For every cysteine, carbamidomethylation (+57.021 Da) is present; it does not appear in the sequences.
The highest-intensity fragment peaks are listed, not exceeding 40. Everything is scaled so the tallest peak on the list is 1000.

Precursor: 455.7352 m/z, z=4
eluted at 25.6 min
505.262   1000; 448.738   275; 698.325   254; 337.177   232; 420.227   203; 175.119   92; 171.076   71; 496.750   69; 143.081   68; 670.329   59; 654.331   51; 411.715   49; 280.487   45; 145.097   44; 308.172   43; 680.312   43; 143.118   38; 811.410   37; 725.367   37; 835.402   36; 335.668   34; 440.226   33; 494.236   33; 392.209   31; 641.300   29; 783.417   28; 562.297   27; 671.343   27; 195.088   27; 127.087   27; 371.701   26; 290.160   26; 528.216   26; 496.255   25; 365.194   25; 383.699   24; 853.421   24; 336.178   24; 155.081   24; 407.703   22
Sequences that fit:
- GLHGEFGLP(+15.99)GPAGPRGER (90%)
Elemental formula: C79H122N26O24
Mass error: -0.5 ppm
Protein match: Collagen alpha-2(I) chain (COL1A2, P08123)
Species: Homo sapiens
Residues the ladder does not order: G1-H3, A12-E17
Fragment annotation: 127.087 (internal GP-CO), 143.081 (internal P(+15.99)G-CO), 143.118 (a2), 155.081 (internal GP), 171.076 (internal P(+15.99)G), 175.119 (y1), 195.088 (internal HG), 280.487 (y8 3+), 290.160 (b3-H2O), 308.172 (b3), 337.177 (y10 3+), 365.194 (b4), 371.701 (y7 2+), 411.715 (y8-NH3 2+), 420.227 (y8 2+), 440.226 (y9-NH3 2+), 448.738 (y9 2+), 494.236 (b5), 496.255 (y10-H2O 2+), 496.750 (y10-NH3 2+), 505.262 (y10 2+), 641.300 (b6), 654.331 (y6-NH3), 670.329 (a7), 680.312 (b7-H2O), 698.325 (b7), 725.367 (y7-NH3), 783.417 (a8), 811.410 (b8)

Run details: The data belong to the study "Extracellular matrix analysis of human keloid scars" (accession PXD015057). The material is from Homo sapiens. The sample: material: dermis (de-epithelialized skin); extract: 4 M guanidine hydrochloride (integral ECM fraction). Digested with trypsin. For these measurements the instrument was Q Exactive.